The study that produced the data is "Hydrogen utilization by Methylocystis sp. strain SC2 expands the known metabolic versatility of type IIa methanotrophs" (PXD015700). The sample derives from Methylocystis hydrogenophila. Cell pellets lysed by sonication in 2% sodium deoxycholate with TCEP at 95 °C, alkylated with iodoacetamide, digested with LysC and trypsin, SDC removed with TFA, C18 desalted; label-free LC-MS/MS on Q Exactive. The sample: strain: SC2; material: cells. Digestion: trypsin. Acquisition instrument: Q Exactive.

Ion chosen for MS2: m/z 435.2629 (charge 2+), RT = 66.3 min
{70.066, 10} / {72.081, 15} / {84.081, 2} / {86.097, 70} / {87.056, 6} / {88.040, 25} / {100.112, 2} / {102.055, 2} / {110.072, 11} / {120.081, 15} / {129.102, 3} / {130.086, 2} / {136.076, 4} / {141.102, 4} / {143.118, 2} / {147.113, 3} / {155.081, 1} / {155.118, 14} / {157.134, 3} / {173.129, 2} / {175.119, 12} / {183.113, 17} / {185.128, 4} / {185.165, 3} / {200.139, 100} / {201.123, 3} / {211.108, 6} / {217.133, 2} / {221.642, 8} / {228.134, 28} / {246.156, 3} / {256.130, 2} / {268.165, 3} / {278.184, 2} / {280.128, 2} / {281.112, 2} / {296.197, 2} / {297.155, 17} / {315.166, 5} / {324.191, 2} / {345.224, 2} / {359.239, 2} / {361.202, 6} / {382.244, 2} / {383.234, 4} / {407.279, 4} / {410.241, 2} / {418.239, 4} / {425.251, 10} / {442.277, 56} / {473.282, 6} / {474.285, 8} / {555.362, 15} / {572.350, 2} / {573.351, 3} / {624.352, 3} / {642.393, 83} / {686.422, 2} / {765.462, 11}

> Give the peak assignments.
m/z 200.139: a(2)+
m/z 642.393: y(6)+
m/z 86.097: immonium L/I
m/z 442.277: y(4)+
m/z 228.134: b(2)+
m/z 297.155: b(3)-H2O+
m/z 183.113: internal-LS-H2O
m/z 555.362: y(5)+
m/z 175.119: y(1)+
m/z 425.251: y(4)-NH3+
m/z 70.066: immonium P
m/z 221.642: y(4)++
m/z 211.108: b(2)-NH3+
m/z 87.056: a(1)+
m/z 315.166: b(3)+
m/z 201.123: internal-LS
m/z 268.165: internal-LPG
m/z 345.224: y(3)+
m/z 173.129: internal-LS-CO
m/z 410.241: b(4)-H2O+
m/z 278.184: y(5)++
m/z 155.081: internal-PG

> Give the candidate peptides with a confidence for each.
NLSLPGLR [99%]

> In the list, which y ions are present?
y1, y3, y4, y5 and y6.

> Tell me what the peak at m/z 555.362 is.
m/z 555.362 is assigned as y(5)+, that is, the last 5 residues (LPGLR), charge 1+.

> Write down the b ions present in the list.
b2 and b3.

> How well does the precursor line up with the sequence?
Compared with the calculated m/z (435.2638), the error amounts to -2.1 ppm.